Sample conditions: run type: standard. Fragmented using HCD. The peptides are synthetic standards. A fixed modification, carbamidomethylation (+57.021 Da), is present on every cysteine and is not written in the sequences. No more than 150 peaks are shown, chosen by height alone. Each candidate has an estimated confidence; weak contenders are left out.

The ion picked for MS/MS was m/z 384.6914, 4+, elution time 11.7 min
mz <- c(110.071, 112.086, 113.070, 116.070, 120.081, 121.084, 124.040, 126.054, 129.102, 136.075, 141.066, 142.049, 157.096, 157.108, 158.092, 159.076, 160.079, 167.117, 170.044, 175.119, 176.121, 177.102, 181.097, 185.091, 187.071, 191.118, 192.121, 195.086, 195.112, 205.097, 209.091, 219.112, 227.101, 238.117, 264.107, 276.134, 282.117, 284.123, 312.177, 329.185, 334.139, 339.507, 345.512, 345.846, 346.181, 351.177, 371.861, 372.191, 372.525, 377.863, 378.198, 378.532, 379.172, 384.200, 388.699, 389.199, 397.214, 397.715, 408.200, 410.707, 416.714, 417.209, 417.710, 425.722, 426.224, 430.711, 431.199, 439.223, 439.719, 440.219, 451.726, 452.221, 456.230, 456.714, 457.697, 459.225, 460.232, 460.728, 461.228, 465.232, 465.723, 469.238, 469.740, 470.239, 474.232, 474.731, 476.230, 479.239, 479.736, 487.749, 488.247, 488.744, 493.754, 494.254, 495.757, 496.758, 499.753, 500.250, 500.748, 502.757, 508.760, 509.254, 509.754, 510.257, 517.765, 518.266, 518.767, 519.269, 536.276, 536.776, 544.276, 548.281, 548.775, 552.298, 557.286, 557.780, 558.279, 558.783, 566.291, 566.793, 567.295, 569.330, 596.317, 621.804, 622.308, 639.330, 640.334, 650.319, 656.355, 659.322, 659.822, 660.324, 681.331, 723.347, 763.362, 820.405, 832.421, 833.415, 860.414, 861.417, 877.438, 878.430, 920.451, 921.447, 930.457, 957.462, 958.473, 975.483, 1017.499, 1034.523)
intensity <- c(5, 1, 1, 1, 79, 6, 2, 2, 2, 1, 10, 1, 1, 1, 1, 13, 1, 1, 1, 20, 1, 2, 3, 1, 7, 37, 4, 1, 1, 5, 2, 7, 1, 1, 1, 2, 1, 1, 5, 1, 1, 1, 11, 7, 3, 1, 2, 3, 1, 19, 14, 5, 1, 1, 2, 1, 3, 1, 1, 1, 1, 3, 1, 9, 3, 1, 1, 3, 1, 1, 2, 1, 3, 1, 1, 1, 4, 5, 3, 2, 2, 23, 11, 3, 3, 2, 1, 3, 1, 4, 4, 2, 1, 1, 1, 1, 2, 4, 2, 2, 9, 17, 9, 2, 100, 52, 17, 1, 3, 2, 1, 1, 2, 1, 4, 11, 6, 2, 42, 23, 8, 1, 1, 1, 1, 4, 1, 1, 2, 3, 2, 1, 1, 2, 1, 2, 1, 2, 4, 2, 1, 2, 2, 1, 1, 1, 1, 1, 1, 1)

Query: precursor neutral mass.
Mass (neutral) 1534.736 Da, computed as (m/z − 1.00728) × 4.

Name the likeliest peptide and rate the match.
AFGEPPSGHSTRHR
ID confidence: 99%

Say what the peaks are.
- 110.071: H immonium
- 112.086: R-NH3 immonium
- 120.081: F immonium
- 121.084: F immonium M+1
- 157.096: int PS-CO
- 157.108: y1-H2O+
- 158.092: y1-NH3+
- 159.076: int GE-CO
- 160.079: int GE-CO M+1
- 167.117: int PP-CO
- 175.119: y1+
- 176.121: y1+ M+1
- 177.102: int FG-CO
- 185.091: int PS
- 187.071: int GE
- 191.118: a2+
- 192.121: a2+ M+1
- 195.086: int GH
- 195.112: int PP
- 205.097: int FG
- 209.091: int EP-H2O
- 219.112: b2+
- 227.101: int EP
- 264.107: int SGH-H2O
- 276.134: b3+
- 282.117: int SGH
- 284.123: int GEP
- 312.177: y2+
- 334.139: int FGE
- 345.512: y9+++
- 345.846: y9+++ M+1
- 346.181: y9+++ M+2
- 377.863: y10+++
- 378.198: y10+++ M+1
- 378.532: y10+++ M+2
- 379.172: int PSGH
- 388.699: y6-NH3++
- 389.199: y6-NH3++ M+1
- 397.214: y6++
- 397.715: y6++ M+1
- 416.714: y7-H2O++
- 417.209: y7-NH3++
- 417.710: y7-NH3++ M+1
- 425.722: y7++
- 426.224: y7++ M+1
- 460.232: y8-H2O++
- 460.728: y8-NH3++
- 461.228: y8-NH3++ M+1
- 469.238: y8++
- 469.740: y8++ M+1
- 470.239: y8++ M+2
- 508.760: y9-H2O++
- 509.254: y9-NH3++
- 509.754: y9-NH3++ M+1
- 510.257: y9-NH3++ M+2
- 517.765: y9++
- 518.266: y9++ M+1
- 518.767: y9++ M+2
- 519.269: y9++ M+3
- 552.298: y4-NH3+
- 557.286: y10-H2O++
- 557.780: y10-NH3++
- 558.279: y10-NH3++ M+1
- 558.783: y10-NH3++ M+2
- 566.291: y10++
- 566.793: y10++ M+1
- 567.295: y10++ M+2
- 569.330: y4+
- 621.804: y11-H2O++
- 622.308: y11-H2O++ M+1
- 639.330: y5-NH3+
- 640.334: y5-NH3+ M+1
- 650.319: y12-H2O++
- 656.355: y5+
- 659.322: y12++
- 659.822: y12++ M+1
- 660.324: y12++ M+2
- 832.421: y7-H2O+
- 833.415: y7-NH3+
- 920.451: y8-NH3+
- 921.447: y8-NH3+ M+1
- 1017.499: y9-NH3+
- 1034.523: y9+

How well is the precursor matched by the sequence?
That is an error of -1.6 ppm, since the calculated m/z is 384.6920.

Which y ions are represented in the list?
y1, y2, y4, y5, y6, y7, y8, y9, y10 and y12.

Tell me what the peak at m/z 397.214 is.
The peak at m/z 397.214 belongs to y6++, i.e. the last 6 residues (HSTRHR), charge 2+.

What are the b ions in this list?
b2 and b3.